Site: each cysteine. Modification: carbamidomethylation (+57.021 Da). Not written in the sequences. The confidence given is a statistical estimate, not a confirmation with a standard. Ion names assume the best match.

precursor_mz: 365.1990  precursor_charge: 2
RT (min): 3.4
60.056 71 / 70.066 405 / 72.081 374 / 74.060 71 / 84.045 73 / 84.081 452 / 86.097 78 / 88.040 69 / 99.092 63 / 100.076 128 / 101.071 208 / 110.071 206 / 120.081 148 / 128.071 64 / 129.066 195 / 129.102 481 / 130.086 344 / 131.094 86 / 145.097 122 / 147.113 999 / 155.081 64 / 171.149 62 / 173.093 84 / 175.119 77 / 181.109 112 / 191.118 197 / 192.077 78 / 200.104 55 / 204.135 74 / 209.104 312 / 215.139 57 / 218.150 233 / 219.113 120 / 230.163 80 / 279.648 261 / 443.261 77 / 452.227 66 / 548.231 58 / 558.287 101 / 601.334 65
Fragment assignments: 147.11 -> y1 +K; 443.26 -> y4 +PAQ; 601.33 -> y6 +AS; 129.07 -> b2 +GA; 200.10 -> b3 +A; 129.10 -> y1-H2O; 130.09 -> y1-NH3; 101.07 -> a2; 70.07 -> imm P; 84.05 -> imm Q-NH3; 84.08 -> imm K-NH3
Ranked matches:
- GAASPAQK (prob. 60%)
- something else (prob. 40%)

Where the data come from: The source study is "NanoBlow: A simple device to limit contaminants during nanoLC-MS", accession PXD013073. The sample originates from Mus musculus. Whole mouse brain lysed in SDC, reduced/alkylated, trypsin digested, HLB-SPE cleanup; Easy-nLC 1000 with 7 cm C18-AQ column, 12 or 120 min gradients, Q Exactive positive mode, top-15 DDA HCD. Sample details: material: brain tryptic digest; dose: 100 ng peptide injected. enzyme=trypsin. Setup: Q Exactive, HCD.